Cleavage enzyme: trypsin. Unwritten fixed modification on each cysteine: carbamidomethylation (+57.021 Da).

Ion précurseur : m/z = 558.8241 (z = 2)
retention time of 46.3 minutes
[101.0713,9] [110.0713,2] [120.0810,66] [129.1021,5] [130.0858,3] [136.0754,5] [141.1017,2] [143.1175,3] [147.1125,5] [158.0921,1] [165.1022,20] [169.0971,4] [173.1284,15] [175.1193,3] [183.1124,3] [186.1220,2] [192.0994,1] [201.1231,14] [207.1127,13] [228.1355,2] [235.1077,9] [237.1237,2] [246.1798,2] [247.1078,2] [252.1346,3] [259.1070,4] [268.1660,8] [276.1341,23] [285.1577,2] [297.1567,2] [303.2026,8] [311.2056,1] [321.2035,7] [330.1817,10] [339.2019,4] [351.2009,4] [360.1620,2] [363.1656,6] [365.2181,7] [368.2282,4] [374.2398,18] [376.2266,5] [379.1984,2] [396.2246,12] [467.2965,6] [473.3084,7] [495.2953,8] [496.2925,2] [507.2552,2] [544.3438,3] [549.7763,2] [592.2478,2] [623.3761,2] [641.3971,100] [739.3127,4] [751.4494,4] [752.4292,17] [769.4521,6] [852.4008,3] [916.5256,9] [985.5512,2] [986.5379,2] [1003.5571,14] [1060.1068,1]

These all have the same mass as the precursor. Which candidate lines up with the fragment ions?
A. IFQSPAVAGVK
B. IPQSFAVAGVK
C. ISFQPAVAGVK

Final answer: C, ISFQPAVAGVK.

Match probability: 99%
Assigned peaks:
mz,ion
147.1125,y1
246.1798,y2
303.2026,y3
374.2398,y4
473.3084,y5
544.3438,y6
641.3971,y7
321.2035,y7(2+)
769.4521,y8
916.5256,y9
1003.5571,y10
201.1231,b2
129.1021,y1-H2O
130.0858,y1-NH3
752.4292,y8-NH3
985.5512,y10-H2O
986.5379,y10-NH3
183.1124,b2-H2O
330.1817,b3-H2O
173.1284,a2
141.1017,internal PA-CO
169.0971,internal PA
207.1127,internal SF-CO
228.1355,internal VAG
235.1077,internal SF
268.1660,internal PAV
276.1341,internal FQ
297.1567,internal QPA
339.2019,internal PAVA
363.1656,internal SFQ
396.2246,internal QPAV
495.2953,internal PAVAGV
101.0713,imm. Q
120.0810,imm. F